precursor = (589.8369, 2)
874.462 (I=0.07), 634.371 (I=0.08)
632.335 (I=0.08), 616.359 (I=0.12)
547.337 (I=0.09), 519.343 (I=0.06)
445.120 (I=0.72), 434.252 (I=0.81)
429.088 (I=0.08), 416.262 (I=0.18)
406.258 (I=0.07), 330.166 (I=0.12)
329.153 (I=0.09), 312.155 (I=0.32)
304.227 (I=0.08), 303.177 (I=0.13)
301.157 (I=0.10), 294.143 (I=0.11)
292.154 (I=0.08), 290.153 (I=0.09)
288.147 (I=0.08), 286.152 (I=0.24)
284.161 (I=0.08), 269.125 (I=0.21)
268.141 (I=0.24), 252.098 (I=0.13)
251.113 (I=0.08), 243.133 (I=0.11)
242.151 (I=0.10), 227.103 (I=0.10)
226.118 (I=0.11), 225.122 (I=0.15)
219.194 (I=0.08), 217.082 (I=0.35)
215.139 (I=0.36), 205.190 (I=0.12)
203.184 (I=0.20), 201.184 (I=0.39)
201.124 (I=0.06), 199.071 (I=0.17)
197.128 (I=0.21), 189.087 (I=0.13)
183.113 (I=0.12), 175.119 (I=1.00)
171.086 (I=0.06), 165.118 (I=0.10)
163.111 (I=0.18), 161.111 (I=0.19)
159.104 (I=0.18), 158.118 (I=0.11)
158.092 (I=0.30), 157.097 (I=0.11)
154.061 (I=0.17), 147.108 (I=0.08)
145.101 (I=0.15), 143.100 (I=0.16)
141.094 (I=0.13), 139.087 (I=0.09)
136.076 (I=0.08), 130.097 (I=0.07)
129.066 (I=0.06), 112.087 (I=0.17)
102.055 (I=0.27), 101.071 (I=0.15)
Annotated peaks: 175.12: y1 +R | 303.18: y2 +Q | 416.26: y3 +I | 632.34: y5 +SE | 434.25: b1 +[+304.2054]-E | 547.34: b2 +I | 634.37: b3 +S | 158.09: y1-NH3 | 286.15: y2-NH3 | 616.36: b3-H2O | 406.26: a1 | 519.34: a2 | 312.16: int(ISE-H2O) | 330.17: int(ISE) | 101.07: imm Q | 102.06: imm E | 112.09: imm R-NH3
Suggested sequence: [+304.2054]-EISEIQR [0.98]
Modified residues: an iTRAQ 8-plex tag on the N-terminus | Elemental formula: C43[13C]7H87N14[15N]O17 | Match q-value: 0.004 | Observed mass: 1177.659 Da | Order taken from the database: none

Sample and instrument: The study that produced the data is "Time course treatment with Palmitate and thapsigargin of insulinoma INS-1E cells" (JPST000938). The analysed material came from Rattus rattus. Sample details: material: INS-1E insulinoma cells; strain: INS-1E. Peptides were produced with trypsin as the protease. How were the spectra acquired? On LTQ Orbitrap Velos, using HCD.